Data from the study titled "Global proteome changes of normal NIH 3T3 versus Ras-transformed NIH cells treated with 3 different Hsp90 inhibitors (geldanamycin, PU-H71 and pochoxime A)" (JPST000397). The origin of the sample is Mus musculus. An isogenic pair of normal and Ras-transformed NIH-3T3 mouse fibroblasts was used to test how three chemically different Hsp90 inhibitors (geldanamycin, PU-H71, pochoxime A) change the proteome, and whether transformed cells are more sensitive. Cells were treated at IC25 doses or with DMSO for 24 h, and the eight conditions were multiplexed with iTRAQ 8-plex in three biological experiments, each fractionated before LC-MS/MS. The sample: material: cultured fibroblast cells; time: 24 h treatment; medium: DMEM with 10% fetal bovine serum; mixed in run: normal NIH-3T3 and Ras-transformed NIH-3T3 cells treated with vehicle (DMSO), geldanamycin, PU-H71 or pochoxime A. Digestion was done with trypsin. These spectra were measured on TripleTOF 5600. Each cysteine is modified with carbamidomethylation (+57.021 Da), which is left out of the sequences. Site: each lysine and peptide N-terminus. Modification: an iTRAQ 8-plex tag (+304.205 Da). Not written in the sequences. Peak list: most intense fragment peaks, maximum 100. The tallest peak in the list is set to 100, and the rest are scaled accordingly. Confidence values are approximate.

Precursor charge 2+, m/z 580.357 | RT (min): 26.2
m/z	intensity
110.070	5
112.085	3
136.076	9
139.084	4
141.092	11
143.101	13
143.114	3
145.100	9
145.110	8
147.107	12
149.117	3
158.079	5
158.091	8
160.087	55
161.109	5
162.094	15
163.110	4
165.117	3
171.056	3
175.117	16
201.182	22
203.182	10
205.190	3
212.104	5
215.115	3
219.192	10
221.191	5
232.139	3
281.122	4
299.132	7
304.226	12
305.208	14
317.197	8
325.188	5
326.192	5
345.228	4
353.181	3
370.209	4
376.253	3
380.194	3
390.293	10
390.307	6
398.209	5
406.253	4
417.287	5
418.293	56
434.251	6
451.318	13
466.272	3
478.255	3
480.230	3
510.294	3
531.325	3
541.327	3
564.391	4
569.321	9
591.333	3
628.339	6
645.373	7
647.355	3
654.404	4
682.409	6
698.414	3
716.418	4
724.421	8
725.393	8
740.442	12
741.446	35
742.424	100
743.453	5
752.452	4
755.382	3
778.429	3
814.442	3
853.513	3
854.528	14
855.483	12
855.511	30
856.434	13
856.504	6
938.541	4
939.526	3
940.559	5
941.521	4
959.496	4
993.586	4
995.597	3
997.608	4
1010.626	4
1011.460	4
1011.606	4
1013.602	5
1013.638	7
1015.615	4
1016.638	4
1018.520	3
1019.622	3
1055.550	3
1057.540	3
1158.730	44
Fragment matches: [(175.12, "y1"), (232.14, "y2"), (345.23, "y3"), (531.33, "y5"), (645.37, "y6"), (742.42, "y7"), (418.29, "b1"), (716.42, "b4"), (158.09, "y1-NH3"), (215.12, "y2-NH3"), (628.34, "y6-NH3"), (724.42, "y7-H2O"), (725.39, "y7-NH3"), (698.41, "b4-H2O"), (390.31, "a1"), (281.12, "int. PNS-H2O"), (299.13, "int. PNS"), (112.09, "R-NH3 immonium")]
Proposed peptide: LPNSVLGR
Chance of being right: 99%
Other candidates: -
Modifications: only the fixed ones; Chemical formula: C44[13C]7H90N15[15N]O14; Calculated mass: 1158.7028 Da; Share of listed intensity explained: 28%; Backbone bonds with an ion: 7 of 7; Protein: EH domain-containing protein 2 (Ehd2, Q8BH64); Residues: 481-488; Stretches of unproven order: none